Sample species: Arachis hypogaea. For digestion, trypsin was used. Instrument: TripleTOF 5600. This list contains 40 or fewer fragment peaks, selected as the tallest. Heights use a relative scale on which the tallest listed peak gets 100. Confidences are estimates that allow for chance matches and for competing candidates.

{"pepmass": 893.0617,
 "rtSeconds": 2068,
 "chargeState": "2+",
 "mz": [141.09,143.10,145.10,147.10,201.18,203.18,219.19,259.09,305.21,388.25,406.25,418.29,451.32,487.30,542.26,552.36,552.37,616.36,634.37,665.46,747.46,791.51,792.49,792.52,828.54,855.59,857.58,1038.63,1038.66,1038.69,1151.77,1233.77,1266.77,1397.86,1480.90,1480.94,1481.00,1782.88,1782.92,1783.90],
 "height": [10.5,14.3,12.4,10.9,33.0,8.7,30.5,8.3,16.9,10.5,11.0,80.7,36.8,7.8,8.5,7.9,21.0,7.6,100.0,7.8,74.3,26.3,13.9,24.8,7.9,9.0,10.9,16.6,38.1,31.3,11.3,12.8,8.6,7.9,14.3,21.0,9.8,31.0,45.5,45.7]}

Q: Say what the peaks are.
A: 451.32 is y1 +K[iTRAQ8plex]; 552.36 is y2 +T; 665.46 is y3 +I; 1038.66 is y6 +PIY; 1266.77 is y8 +DI; 406.25 is b1 +[iTRAQ8plex]-T; 634.37 is b3 +LD; 747.46 is b4 +I; 616.36 is b3-H2O

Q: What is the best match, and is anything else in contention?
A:
1. [iTRAQ8plex]-TLDIPIYITK[iTRAQ8plex] (very high)

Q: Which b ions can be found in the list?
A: b1, b3 and b4.